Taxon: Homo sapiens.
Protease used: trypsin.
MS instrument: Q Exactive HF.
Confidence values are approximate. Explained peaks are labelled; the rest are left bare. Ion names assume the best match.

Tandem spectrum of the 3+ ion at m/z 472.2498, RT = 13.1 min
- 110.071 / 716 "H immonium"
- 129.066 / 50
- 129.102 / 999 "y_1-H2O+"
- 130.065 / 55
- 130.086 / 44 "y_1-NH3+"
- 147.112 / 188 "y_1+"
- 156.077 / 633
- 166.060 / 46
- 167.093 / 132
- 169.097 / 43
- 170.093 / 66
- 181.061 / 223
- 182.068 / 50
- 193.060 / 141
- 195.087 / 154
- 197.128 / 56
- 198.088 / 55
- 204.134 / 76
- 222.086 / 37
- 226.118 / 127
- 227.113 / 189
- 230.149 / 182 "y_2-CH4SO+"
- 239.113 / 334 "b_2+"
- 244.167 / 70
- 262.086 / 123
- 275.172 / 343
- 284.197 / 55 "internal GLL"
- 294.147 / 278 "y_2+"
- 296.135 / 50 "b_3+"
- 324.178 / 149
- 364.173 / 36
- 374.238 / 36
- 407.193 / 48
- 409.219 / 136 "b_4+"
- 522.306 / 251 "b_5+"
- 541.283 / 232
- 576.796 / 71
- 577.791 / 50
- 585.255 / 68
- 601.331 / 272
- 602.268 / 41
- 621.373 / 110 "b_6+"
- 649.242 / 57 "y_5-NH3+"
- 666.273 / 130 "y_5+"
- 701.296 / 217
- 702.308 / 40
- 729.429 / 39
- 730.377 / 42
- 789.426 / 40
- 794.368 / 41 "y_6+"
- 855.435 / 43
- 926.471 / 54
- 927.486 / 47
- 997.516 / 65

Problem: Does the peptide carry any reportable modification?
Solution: Yes, namely oxidation on M11.

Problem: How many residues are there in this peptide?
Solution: Number of residues: 12.

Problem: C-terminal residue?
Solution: It is lysine (K).

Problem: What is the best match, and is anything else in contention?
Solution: THGLLVKQEDM[Oxidation]K 0.99

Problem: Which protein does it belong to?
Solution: Alpha-2-macroglobulin (A2M, P01023), residues 510 to 521.

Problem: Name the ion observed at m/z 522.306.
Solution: The ion at m/z 522.306 is b_5+, corresponding to the first 5 residues (THGLL), charge 1+.

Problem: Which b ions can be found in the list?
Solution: b2, b3, b4, b5 and b6.